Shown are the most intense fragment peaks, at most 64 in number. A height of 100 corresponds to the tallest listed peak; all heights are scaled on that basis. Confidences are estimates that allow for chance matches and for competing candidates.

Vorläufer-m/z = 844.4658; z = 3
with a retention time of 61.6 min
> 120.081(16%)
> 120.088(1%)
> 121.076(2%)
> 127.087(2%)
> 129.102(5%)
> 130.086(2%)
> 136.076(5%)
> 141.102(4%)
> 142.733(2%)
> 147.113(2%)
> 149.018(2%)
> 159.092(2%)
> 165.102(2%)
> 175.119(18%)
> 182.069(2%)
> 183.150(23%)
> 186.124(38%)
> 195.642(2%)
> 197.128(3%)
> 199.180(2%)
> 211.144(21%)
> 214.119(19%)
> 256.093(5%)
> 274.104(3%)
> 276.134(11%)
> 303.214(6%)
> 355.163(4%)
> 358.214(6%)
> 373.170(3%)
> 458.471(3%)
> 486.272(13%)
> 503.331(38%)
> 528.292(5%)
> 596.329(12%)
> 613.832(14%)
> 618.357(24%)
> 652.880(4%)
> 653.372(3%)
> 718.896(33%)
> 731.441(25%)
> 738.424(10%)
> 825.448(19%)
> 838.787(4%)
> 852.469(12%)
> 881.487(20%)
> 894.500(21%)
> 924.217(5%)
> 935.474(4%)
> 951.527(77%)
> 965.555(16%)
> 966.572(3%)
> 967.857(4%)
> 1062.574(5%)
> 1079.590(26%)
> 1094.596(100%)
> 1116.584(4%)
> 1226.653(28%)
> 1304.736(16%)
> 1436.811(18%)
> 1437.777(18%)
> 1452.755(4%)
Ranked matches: {"NVGTRPINLEPIFQGYIDSLKR picked at isotope +1": 0.90}
Molecular formula: C114H184N32O33; Calculated monoisotopic mass: 2529.3704 Da; Intensity explained: 80%; Measured neutral mass: 2530.376 Da (M+1 peak); Residues the ladder does not order: N1-V2, G3-R5, P6-I7, S19-L20
Interpreted peaks:
> 120.081(16%) F immonium
> 120.088(1%) ?
> 121.076(2%) ?
> 127.087(2%) ?
> 129.102(5%) ?
> 130.086(2%) ?
> 136.076(5%) Y immonium
> 141.102(4%) ?
> 142.733(2%) ?
> 147.113(2%) ?
> 149.018(2%) ?
> 159.092(2%) ?
> 165.102(2%) ?
> 175.119(18%) y1
> 182.069(2%) ?
> 183.150(23%) int(PI-CO)
> 186.124(38%) a2
> 195.642(2%) ?
> 197.128(3%) ?
> 199.180(2%) ?
> 211.144(21%) int(PI)
> 214.119(19%) b2
> 256.093(5%) ?
> 274.104(3%) ?
> 276.134(11%) int(FQ)
> 303.214(6%) y2
> 355.163(4%) b4-NH3
> 358.214(6%) int(PIF)
> 373.170(3%) ?
> 458.471(3%) ?
> 486.272(13%) int(PIFQ)
> 503.331(38%) y4
> 528.292(5%) b5
> 596.329(12%) b11++
> 613.832(14%) y10++
> 618.357(24%) y5
> 652.880(4%) b12++
> 653.372(3%) ?
> 718.896(33%) y12++
> 731.441(25%) y6
> 738.424(10%) b7
> 825.448(19%) ?
> 838.787(4%) ?
> 852.469(12%) b8
> 881.487(20%) ?
> 894.500(21%) y7
> 924.217(5%) ?
> 935.474(4%) ?
> 951.527(77%) y8
> 965.555(16%) b9
> 966.572(3%) ?
> 967.857(4%) ?
> 1062.574(5%) ?
> 1079.590(26%) y9
> 1094.596(100%) b10
> 1116.584(4%) ?
> 1226.653(28%) y10
> 1304.736(16%) b12
> 1436.811(18%) ?
> 1437.777(18%) ?
> 1452.755(4%) ?

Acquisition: Organism of origin: Homo sapiens. Ions fragmented via HCD.